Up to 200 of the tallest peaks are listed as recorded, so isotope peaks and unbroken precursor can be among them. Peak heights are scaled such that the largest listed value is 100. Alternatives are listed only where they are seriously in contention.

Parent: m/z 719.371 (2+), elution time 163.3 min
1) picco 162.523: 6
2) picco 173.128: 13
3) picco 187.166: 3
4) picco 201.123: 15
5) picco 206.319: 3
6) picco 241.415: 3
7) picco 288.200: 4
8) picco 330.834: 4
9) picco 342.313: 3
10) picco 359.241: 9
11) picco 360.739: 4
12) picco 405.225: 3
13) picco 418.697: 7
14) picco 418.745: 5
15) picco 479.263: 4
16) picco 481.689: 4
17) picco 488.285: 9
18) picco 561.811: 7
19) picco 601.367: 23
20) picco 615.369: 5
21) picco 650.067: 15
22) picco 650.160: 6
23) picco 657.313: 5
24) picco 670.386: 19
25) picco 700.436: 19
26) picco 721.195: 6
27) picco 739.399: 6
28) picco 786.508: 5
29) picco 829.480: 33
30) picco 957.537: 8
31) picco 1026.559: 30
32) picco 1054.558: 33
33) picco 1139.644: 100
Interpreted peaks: y2 = 288.200, y3 = 359.241, y4 = 488.285, y5 = 601.367, y6 = 700.436, y7 = 829.480, y8 = 957.537, b2 = 201.123, y9-H3PO4 = 1026.559, y10-H3PO4 = 1139.644, b7-H3PO4 = 739.399, a2 = 173.128, p-H3PO4²⁺ = 670.386
Hits:
- SLIS[Phospho]QEVLEALR (high, 99%)
Monoisotopic mass: 1436.7276 Da; Cleavages seen: 8 of 11; Neutral mass: 1436.727 Da; Order taken from the database: S1-L2, I3-S4, L11-R12

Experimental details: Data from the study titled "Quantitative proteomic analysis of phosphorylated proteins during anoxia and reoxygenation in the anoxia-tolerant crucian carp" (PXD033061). The sample material stems from Carassius carassius. Sample conditions: material: brain; extract: phosphopeptides (TiO2 enrichment). Cleaved with trypsin. Tandem mass spectra were obtained on Q Exactive.